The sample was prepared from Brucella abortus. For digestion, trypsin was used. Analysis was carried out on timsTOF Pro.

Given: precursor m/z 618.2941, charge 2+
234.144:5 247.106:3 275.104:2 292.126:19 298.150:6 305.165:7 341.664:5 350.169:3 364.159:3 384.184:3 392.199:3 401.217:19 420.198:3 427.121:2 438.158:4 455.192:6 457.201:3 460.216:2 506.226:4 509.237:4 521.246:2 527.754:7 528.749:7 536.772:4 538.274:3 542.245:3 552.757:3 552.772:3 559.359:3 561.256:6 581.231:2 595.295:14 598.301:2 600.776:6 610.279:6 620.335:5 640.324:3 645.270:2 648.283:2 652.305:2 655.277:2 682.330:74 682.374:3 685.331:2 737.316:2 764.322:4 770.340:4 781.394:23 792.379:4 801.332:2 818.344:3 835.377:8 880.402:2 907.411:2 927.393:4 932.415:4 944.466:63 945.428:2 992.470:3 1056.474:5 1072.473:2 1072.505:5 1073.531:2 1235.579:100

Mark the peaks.
401.217	y3 +PER
538.274	y4 +H
595.295	y5 +G
298.150	y5^2
682.330	y6 +S
341.664	y6^2
781.394	y7 +V
944.466	y8 +Y
1072.505	y9 +Q
536.772	y9^2
292.126	b2 +YQ
455.192	b3 +Y
835.377	b7
932.415	b8 +P
384.184	y3-NH3
521.246	y4-NH3
527.754	y9-H2O^2
275.104	b2-NH3
438.158	b3-NH3
818.344	b7-NH3
1235.579	precursor
350.169	internal-YVS
364.159	internal-HPE

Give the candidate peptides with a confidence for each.
YQYVSGHPER (very strong, 99%)

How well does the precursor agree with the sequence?
Referenced to the computed m/z of 618.2938, the error is +0.5 ppm.

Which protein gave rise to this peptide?
Acetylornithine aminotransferase (argD, Q57F57), residues 115 to 124.

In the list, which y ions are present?
y3, y4, y5, y6, y7, y8 and y9.

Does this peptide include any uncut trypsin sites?
Zero missed sites.